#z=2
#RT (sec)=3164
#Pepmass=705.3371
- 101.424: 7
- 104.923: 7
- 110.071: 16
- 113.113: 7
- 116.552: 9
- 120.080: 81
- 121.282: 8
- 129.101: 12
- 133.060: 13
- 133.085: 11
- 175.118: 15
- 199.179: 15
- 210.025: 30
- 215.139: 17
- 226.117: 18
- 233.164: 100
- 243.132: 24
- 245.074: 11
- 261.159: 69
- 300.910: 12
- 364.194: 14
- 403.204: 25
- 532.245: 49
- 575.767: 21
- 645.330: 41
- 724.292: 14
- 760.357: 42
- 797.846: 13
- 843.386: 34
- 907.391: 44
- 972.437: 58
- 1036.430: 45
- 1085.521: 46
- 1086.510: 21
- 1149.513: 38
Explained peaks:
175.12	y1
403.20	y3
532.25	y4
645.33	y5
760.36	y6
907.39	y7
1036.43	y8
1149.51	y9
261.16	b2
972.44	y8-CH4SO
1085.52	y9-CH4SO
233.16	a2
215.14	internal-LE-CO
243.13	internal-LE
120.08	imm. F
Possible sequences:
1. FLLEM[Oxidation]DIENNR (99%)
Modified residues: oxidation on M5; Elemental formula: C60H96N16O21S; Calculated monoisotopic mass: 1408.6657 Da; Residues the ladder does not order: F1-L2

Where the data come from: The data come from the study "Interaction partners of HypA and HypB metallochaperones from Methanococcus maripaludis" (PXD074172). Biological source: Methanococcus maripaludis. The study identifies proteins that interact with the nickel metallochaperones HypA and HypB in the methanogen Methanococcus maripaludis. Strep-tagged HypA or HypB was overexpressed in M. maripaludis and affinity purified, and co-purifying proteins were identified by LC-MS/MS. Recorded for this sample: material: Strep-Tactin affinity-purified protein complexes. The digesting enzyme was trypsin. Measurements were performed with Orbitrap Fusion Lumos as the instrument.